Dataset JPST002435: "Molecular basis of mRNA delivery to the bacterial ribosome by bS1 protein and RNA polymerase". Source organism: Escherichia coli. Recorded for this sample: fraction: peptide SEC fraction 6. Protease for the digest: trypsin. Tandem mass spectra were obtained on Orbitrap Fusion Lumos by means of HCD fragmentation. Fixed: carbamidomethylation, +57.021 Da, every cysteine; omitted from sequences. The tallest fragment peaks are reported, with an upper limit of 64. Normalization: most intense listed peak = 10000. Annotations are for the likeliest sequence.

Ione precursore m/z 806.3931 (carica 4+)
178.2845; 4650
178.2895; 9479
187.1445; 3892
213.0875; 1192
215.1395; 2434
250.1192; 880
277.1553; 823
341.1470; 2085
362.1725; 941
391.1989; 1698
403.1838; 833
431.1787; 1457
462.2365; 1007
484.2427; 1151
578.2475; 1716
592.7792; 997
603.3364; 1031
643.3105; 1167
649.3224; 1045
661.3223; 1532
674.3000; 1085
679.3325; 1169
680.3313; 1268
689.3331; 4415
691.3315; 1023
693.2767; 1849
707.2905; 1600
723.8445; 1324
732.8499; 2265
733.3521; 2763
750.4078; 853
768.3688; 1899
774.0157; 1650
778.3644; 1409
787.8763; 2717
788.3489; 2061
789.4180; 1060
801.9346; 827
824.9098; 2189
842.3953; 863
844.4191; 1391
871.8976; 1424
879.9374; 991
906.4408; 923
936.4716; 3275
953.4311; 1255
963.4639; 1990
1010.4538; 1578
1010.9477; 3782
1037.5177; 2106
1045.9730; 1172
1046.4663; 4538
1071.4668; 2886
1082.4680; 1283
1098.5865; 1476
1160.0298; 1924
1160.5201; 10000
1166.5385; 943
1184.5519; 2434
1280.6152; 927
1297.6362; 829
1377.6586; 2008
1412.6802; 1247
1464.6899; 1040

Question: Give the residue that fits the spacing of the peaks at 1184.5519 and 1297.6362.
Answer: Gap: 113.0843 | Match: leucine or isoleucine (L/I) | Residue mass: 113.0841

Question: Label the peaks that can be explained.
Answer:
- y3(2+), 187.1445
- b2, 215.1395
- internal PDQ, 341.1470
- internal INY, 391.1989
- internal NYLA, 462.2365
- y5, 603.3364
- b6-H2O, 661.3223
- b6, 679.3325
- y12-H2O(2+), 680.3313
- y12(2+), 689.3331
- y13-H2O(2+), 723.8445
- y13(2+), 732.8499
- y13(2+)+i, 733.3521
- y6, 750.4078
- y14(2+), 768.3688
- y7-H2O, 789.4180
- y15(2+), 824.9098
- b7, 842.3953
- y16(2+), 906.4408
- y8, 936.4716
- y17(2+), 963.4639
- y9, 1037.5177
- b9, 1071.4668
- b10-H2O, 1166.5385
- b10, 1184.5519
- y11, 1280.6152
- b11, 1297.6362
- y12, 1377.6586
- y13, 1464.6899

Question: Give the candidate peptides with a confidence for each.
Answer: TIYDSVYNDLINYLASPDQTEGFDDLIK (confident)

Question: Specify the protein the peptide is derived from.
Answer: RNA polymerase-associated protein RapA (rapA, P60241), residues 641 to 668.

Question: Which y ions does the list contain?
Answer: y3, y5, y6, y8, y9, y11, y12, y13, y14, y15, y16 and y17.